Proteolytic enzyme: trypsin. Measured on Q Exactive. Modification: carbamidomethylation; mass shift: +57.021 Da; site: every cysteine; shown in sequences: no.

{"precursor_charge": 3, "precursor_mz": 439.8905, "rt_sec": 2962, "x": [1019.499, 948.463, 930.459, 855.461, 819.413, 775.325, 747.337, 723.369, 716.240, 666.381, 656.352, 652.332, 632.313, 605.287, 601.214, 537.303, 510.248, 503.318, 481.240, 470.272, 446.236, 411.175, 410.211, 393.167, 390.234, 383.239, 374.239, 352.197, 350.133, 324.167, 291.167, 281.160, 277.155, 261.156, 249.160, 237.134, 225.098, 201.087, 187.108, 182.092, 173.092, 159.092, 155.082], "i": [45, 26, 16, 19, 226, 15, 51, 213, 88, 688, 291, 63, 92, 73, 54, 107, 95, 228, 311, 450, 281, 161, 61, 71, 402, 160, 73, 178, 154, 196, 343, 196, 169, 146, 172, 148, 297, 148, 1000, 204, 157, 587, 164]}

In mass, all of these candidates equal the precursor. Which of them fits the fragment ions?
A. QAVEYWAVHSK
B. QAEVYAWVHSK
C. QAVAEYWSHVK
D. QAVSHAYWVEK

The answer is C. Matched fragment ions of the b and y series: 3 for A, 2 for B, 8 for C and 3 for D.

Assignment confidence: firm, 99%
Marked peaks: {"159.092": "W immonium", "470.272": "y4", "481.240": "b5-H2O", "656.352": "y5", "819.413": "y6", "182.092": "b2-H2O", "281.160": "b3-H2O", "324.167": "int(SHV)", "352.197": "b4-H2O", "411.175": "int(WSH)", "383.239": "y3", "510.248": "y8++", "393.167": "int(WSH-H2O)", "410.211": "y6++", "1019.499": "y8", "948.463": "y7", "930.459": "y7-H2O"}